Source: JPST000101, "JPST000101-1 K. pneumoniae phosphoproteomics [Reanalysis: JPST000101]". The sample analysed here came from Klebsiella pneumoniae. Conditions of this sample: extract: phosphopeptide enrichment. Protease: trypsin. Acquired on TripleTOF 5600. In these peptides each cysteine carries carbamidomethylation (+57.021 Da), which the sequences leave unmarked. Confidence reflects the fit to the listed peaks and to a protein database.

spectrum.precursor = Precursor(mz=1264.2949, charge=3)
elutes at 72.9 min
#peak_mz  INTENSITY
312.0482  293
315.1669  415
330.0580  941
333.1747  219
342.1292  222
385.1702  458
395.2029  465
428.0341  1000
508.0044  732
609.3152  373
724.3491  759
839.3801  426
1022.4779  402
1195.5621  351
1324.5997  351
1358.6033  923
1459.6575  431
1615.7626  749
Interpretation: KLPTADLEDDRPSLPDEVALGVTYENIDDYLEGK, weak
Precursor neutral mass: 3789.863 Da
Peak assignments: y3 (333.1747); y5 (609.3152); y6 (724.3491); y7 (839.3801); y10 (1195.5621); y11 (1358.6033); y12 (1459.6575); y14 (1615.7626); y3-H2O (315.1669); PDE internal (342.1292); PTAD internal (385.1702)